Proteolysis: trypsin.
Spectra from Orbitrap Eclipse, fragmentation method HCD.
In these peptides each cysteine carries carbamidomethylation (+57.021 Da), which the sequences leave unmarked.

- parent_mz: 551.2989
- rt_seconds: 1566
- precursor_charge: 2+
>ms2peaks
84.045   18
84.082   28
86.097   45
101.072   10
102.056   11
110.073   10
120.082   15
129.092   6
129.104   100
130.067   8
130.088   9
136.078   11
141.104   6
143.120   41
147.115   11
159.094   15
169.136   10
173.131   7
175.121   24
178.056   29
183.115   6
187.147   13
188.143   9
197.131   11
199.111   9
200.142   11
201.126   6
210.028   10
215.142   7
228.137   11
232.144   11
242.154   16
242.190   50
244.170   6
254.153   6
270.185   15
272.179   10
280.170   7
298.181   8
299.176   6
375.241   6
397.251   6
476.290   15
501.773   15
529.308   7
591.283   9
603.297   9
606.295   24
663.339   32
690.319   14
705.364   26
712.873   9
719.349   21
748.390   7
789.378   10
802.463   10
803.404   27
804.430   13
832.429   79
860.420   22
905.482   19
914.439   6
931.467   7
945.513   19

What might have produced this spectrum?
VPTVVSATN(+0.98)GR (prob. 0.90)

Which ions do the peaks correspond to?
[(175.12, "y1 +R"), (232.14, "y2 +G"), (606.30, "y6"), (705.36, "y7 +V"), (804.43, "y8 +V"), (905.48, "y9 +T"), (501.77, "y10++ +P"), (197.13, "b2 +VP"), (298.18, "b3 +T"), (397.25, "b4 +V"), (280.17, "b3-H2O"), (169.14, "a2"), (270.19, "a3")]

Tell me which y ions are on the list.
y1, y2, y6, y7, y8, y9 and y10.